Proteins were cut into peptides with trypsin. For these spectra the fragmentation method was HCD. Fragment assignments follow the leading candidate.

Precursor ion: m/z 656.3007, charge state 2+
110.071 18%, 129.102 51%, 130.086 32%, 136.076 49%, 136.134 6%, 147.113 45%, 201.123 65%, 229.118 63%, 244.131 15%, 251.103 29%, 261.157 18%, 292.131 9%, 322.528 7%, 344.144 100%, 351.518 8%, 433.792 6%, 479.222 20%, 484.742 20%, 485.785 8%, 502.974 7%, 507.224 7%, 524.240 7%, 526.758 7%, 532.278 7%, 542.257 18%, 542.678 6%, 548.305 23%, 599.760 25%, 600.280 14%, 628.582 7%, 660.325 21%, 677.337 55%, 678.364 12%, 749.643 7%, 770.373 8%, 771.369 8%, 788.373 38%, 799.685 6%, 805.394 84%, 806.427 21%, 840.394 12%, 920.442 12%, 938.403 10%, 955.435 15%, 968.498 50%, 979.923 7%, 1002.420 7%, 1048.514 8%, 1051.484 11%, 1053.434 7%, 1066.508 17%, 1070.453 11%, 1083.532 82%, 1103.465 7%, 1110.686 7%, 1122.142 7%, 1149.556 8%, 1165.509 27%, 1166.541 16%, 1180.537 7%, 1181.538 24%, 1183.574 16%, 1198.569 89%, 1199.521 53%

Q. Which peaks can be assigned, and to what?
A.
- y1 +K, 147.113
- y2 +N, 261.157
- y4 +RM, 548.305
- y5 +E, 677.337
- y6 +Q, 805.394
- y7++ +Y, 484.742
- y8++ +D, 542.257
- y9++ +D, 599.760
- b2 +LD, 229.118
- b3 +D, 344.144
- b9, 1165.509
- y1-H2O, 129.102
- y1-NH3, 130.086
- y2-NH3, 244.131
- y5-NH3, 660.325
- y6-NH3, 788.373
- a2, 201.123
- internal YQ, 292.131
- Imm-Y, 136.076

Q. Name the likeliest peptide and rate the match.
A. LDDYQERMNK
P(correct): 99%
Alternatives: none found

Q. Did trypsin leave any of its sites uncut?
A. Cleavage did not occur after R7; the total is 1.

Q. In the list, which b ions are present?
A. b2, b3 and b9.

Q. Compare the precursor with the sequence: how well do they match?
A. Compared with the calculated m/z (656.3035), the error amounts to -4.3 ppm.

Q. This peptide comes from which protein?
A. Caprin-1 (CAPRIN1, Q14444), residues 75 to 84.